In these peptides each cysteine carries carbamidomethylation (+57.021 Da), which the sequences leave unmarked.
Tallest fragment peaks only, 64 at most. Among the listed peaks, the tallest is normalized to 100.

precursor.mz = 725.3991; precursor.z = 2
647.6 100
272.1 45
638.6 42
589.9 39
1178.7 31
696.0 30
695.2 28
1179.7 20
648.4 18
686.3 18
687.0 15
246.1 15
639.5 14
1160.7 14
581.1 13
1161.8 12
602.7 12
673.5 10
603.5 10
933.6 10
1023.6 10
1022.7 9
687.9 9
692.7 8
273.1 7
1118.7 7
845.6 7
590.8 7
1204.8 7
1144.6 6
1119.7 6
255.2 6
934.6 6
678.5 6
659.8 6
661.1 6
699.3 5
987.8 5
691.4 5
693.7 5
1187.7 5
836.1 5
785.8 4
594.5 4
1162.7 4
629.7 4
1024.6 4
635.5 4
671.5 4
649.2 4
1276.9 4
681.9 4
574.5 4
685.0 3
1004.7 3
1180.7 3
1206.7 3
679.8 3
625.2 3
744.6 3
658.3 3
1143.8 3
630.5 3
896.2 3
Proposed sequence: RDPSGPLPLRDAR [probable]
Mods: none
Elemental formula: C61H104N22O19
Theoretical neutral mass: 1448.7848 Da
Bond coverage: 4 of 12
Observed mass: 1448.784 Da
Order taken from the database: P3-L9, R10-D11, A12-R13
Matched peaks:
246.1	y2
1178.7	y11
589.9	y11++
647.6	y12++
272.1	b2
933.6	b9
1204.8	b11
1160.7	y11-H2O
581.1	y11-H2O++
255.2	b2-NH3
1187.7	b11-NH3
638.6	b12++ or y12-H2O++
934.6	b9 13C
1161.8	y11-H2O 13C
1179.7	y11 13C

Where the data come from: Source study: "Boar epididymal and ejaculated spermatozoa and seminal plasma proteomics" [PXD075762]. Sample from Sus scrofa domesticus. Experimental condition: strain: Pietrain; material: ejaculated spermatozoa; health: mature fertile; fraction: gel band 3; extract: SDS extraction, SDS-PAGE in-gel tryptic digest. The proteins had been digested by trypsin. Precursors were fragmented using CID; instrument: LTQ Orbitrap Velos. The fragment scans are low resolution (about ±0.5 m/z).